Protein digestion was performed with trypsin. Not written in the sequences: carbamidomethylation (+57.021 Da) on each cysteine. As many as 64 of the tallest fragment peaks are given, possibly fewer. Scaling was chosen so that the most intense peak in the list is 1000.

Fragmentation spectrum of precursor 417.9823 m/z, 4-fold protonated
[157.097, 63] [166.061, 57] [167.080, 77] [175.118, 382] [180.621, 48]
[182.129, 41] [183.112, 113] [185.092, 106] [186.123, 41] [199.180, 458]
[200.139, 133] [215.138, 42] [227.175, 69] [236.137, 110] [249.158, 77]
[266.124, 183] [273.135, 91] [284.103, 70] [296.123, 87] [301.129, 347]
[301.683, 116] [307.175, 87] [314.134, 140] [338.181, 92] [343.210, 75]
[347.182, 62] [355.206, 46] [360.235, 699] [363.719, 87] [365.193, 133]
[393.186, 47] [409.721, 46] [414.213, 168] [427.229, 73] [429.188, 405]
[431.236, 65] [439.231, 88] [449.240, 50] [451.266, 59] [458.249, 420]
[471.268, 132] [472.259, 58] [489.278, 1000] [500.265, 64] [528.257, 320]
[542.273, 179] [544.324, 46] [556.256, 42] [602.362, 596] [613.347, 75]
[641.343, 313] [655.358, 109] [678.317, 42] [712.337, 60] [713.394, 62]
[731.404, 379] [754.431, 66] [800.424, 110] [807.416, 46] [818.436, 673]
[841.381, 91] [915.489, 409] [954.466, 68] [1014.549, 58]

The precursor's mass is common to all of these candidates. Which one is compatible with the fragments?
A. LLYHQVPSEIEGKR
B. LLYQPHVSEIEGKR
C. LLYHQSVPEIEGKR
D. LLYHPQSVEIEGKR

LLYHQVPSEIEGKR, option A. Ion types: b and y; matched: 16 for A, 11 for B, 11 for C and 9 for D.

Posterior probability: 99%
Fragment matches:
m/z 489.278: y4
m/z 360.235: y3
m/z 818.436: y7
m/z 602.362: y5
m/z 199.180: a2
m/z 458.249: y8^2
m/z 915.489: y8
m/z 429.188: int(YHQ)
m/z 175.118: y1
m/z 731.404: y6
m/z 301.129: int(YH)
m/z 528.257: int(YHQV)
m/z 266.124: int(HQ)
m/z 542.273: int(LYHQ)
m/z 414.213: int(LYH)
m/z 314.134: int(PSE)
m/z 365.193: int(HQV)
m/z 471.268: y4-H2O
m/z 301.683: y5^2
m/z 236.137: y4-H2O^2
m/z 800.424: y7-H2O
m/z 655.358: b5
m/z 185.092: int(PS)
m/z 273.135: int(YH-CO)
m/z 296.123: int(PSE-H2O)
m/z 167.080: int(PS-H2O)
m/z 343.210: y3-NH3
m/z 427.229: y11^3
m/z 227.175: b2
m/z 754.431: b6
m/z 157.097: int(PS-CO)
m/z 713.394: y6-H2O
m/z 1014.549: y9
m/z 449.240: y8-H2O^2
m/z 180.621: y3^2
m/z 409.721: y7^2
m/z 186.123: int(GK)